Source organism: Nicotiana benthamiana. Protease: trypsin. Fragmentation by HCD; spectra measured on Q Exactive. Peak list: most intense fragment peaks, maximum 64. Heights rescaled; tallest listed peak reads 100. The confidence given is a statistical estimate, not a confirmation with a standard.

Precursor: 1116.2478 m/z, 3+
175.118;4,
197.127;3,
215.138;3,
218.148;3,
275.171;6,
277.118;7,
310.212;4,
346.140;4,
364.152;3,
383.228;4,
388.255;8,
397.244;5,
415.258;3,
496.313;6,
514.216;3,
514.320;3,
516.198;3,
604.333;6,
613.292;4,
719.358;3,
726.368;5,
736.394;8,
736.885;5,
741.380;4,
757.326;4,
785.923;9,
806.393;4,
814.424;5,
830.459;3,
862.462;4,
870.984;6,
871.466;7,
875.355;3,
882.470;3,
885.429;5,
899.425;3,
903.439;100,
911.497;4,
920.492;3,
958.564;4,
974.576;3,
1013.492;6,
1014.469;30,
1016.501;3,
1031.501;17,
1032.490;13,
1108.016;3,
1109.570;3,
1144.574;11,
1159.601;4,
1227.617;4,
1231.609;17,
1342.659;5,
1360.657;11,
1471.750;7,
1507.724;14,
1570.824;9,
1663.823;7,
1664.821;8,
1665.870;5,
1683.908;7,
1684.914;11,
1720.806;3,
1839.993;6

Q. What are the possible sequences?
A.
1) ITLSVTQSKPETGEVIGVFESIQPSDTDLGAK, confident

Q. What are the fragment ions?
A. 903.439 -> y9, 1014.469 -> y10-NH3, 1231.609 -> y12, 1031.501 -> y10, 1507.724 -> y14, 1360.657 -> y13, 1684.914 -> b16 13C, 1144.574 -> y11, 785.923 -> b15(2+), 1570.824 -> b15, 1664.821 -> y16 13C, 388.255 -> y4, 736.394 -> b14(2+), 277.118 -> internal FE, 1471.750 -> b14, 1683.908 -> b16, 1663.823 -> y16, 1013.492 -> y10-H2O, 870.984 -> b17(2+), 604.333 -> y6, 275.171 -> y3, 1839.993 -> b18, 496.313 -> b5-H2O, 885.429 -> y9-H2O, 1342.659 -> y13-H2O, 397.244 -> b4-H2O, 346.140 -> internal FES-H2O, 958.564 -> b9, 310.212 -> b3-H2O, 862.462 -> b17-NH3(2+), 806.393 -> y8, 911.497 -> b18-H2O(2+), 415.258 -> b4, 215.138 -> b2, 719.358 -> y7, 514.216 -> internal PETGE, 920.492 -> b18(2+), 830.459 -> b8, 514.320 -> b5, 197.127 -> b2-H2O, 364.152 -> internal FES, 218.148 -> y2

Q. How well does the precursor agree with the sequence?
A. m/z (calc) = 1116.2470; error = +0.7 ppm.